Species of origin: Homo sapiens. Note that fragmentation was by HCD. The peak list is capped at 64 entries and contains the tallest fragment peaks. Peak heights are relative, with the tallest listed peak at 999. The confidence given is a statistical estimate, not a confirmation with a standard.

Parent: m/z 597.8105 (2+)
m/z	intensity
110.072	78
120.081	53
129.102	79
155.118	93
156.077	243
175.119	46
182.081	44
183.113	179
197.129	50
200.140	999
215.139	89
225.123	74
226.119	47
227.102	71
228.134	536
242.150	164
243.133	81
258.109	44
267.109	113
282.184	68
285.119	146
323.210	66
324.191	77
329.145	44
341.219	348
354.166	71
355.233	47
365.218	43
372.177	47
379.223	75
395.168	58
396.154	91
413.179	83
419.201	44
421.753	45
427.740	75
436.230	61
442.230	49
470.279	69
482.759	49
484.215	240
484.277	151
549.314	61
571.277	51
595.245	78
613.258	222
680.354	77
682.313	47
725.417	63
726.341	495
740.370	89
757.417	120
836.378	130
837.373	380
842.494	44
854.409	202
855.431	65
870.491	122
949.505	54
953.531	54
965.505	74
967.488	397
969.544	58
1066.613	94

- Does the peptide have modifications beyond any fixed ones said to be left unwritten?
  No, nothing to report.

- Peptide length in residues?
  Residue count: 10.

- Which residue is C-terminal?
  Histidine (H).

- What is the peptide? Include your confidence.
  - NLLQLEAQEH (confidence 99%)

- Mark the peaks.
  {"a2+": 200.14, "b2+": 228.13, "y6+": 726.34, "y8+": 967.49, "y7-NH3+": 837.37, "b3+": 341.22, "y1+": 156.08, "y4+": 484.22, "y5+": 613.26, "internal-LQ": 242.15, "internal-LQLE": 484.28, "y2+": 285.12, "y2-H2O+": 267.11, "y3-NH3+": 396.15, "internal-LE-CO": 215.14, "y3+": 413.18, "internal-LE": 243.13, "Imm-H": 110.07, "y5-H2O+": 595.25, "b3-NH3+": 324.19, "internal-LE-H2O": 225.12, "b3-H2O+": 323.21, "y3-H2O+": 395.17, "internal-QLEA": 442.23, "internal-LLQ": 355.23, "internal-EAQ": 329.15, "internal-QE": 258.11}

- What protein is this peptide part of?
  Carboxypeptidase A2 (CPA2, P48052), residues 40 to 49.

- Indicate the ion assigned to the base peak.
  m/z: 200.140 | Ion: a2+ | Description: the first 2 residues (NL), charge 1+, minus CO

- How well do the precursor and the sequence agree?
  Error in ppm: +2.0 (calculated m/z 597.8093).

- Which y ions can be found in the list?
  y1, y2, y3, y4, y5, y6 and y8.